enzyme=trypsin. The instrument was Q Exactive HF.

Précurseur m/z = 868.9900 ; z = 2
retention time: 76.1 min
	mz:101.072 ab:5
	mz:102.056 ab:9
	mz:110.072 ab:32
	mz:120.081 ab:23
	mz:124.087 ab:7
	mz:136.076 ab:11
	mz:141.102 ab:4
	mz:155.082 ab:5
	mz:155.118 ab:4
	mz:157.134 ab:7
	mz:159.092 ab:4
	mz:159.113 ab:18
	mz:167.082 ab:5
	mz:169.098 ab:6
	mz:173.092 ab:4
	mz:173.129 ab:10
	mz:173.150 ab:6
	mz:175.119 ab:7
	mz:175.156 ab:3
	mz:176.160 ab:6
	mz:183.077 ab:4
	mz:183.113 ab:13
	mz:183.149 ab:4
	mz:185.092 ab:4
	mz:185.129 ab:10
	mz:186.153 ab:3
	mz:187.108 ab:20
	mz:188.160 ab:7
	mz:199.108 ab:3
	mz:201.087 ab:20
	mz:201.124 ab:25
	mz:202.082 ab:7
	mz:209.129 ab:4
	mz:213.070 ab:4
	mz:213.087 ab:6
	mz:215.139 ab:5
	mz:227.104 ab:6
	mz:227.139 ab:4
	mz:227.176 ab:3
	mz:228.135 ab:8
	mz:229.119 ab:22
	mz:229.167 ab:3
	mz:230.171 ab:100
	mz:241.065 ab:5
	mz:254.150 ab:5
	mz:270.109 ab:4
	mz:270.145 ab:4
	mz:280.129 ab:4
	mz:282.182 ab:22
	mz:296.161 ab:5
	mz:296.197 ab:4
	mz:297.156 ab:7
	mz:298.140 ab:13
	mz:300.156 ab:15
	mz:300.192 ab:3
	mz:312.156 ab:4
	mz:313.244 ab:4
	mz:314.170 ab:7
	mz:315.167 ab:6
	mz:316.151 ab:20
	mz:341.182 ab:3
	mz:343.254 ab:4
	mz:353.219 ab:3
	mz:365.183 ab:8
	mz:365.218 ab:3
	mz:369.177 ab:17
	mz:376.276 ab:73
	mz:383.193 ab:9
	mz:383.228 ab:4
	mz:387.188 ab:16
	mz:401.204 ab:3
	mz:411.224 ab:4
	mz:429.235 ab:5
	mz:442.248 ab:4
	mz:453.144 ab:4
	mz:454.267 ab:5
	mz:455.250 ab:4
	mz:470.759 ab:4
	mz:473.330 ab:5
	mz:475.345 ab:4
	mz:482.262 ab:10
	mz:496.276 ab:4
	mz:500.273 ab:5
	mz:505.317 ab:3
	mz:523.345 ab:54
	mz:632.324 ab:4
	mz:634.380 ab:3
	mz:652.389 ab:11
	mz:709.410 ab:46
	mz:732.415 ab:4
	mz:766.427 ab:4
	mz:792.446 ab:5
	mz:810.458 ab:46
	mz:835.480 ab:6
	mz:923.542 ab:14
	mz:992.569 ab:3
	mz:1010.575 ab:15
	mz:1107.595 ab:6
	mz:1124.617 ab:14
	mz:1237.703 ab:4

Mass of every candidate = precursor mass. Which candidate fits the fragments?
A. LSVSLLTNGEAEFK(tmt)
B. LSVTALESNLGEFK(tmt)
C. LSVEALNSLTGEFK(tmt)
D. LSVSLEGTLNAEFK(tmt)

Answer: C

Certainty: 99%
Ions assigned:
376.276,y1
523.345,y2
652.389,y3
709.410,y4
810.458,y5
923.542,y6
1010.575,y7
1124.617,y8
1237.703,y9
201.124,b2
300.192,b3
429.235,b4
500.273,b5
634.380,y3-H2O
792.446,y5-H2O
992.569,y7-H2O
1107.595,y8-NH3
183.113,b2-H2O
282.182,b3-H2O
411.224,b4-H2O
482.262,b5-H2O
173.129,a2
296.161,EAL-H2O internal
297.156,LNS-H2O internal
298.140,SVE-H2O internal
300.156,VEA internal
314.170,EAL internal
315.167,LNS internal
316.151,SVE internal
387.188,SVEA internal
401.204,LTGE internal
102.056,imm(E)
120.081,imm(F)
230.171,whole tag